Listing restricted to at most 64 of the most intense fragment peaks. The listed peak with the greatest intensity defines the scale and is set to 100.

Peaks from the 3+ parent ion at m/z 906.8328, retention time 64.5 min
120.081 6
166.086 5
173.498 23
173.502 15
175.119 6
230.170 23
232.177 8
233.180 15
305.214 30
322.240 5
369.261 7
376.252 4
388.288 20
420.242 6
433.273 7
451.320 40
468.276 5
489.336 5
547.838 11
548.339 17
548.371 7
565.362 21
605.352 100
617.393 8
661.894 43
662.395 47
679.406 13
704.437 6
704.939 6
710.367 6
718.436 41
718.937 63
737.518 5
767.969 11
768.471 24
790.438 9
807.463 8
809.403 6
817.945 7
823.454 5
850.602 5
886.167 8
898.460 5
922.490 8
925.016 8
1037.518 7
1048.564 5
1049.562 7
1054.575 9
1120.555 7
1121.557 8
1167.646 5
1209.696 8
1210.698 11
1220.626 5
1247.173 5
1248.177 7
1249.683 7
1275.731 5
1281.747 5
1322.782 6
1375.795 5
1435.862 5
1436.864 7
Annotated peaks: 451.320 is y1 | 565.362 is y2 | 679.406 is y3 | 807.463 is y4 | 922.490 is y5 | 1037.518 is y6 | 737.518 is b1 | 369.261 is b1^2 | 850.602 is b2 | 547.838 is b4^2 | 1209.696 is b5 | 605.352 is b5^2 | 1322.782 is b6 | 661.894 is b6^2 | 1435.862 is b7 | 718.436 is b7^2 | 767.969 is b8^2 | 548.339 is y2-17 | 790.438 is y4-17 | 1120.555 is y7-64 | 305.214 is whole tag | 662.395 is b6^2 M+1 | 718.937 is b7^2 M+1 | 1121.557 is y7-64 M+1 | 1210.698 is b5 M+1 | 1436.864 is b7 M+1
Interpretation: [TMTpro]-K[TMTpro]LEDDILVM[Oxidation]DDQNNK[TMTpro]
Probability: 0.99
Molecular formula: C98[13C]21H199N23[15N]6O39S; Precursor mass error: +1.4 ppm; Bonds covered: 13 of 14; Measured neutral mass: 2717.477 Da; Order not shown by the fragments: E3-D4

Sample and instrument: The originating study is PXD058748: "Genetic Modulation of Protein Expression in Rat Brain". Sampled organism(s): Rattus norvegicus. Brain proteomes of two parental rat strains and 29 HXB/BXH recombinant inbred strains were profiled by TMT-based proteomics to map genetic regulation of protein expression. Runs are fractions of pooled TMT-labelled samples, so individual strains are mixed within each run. Recorded for this sample: material: whole brain. Digest: trypsin. Tandem mass spectra were obtained on Orbitrap Fusion by means of HCD fragmentation.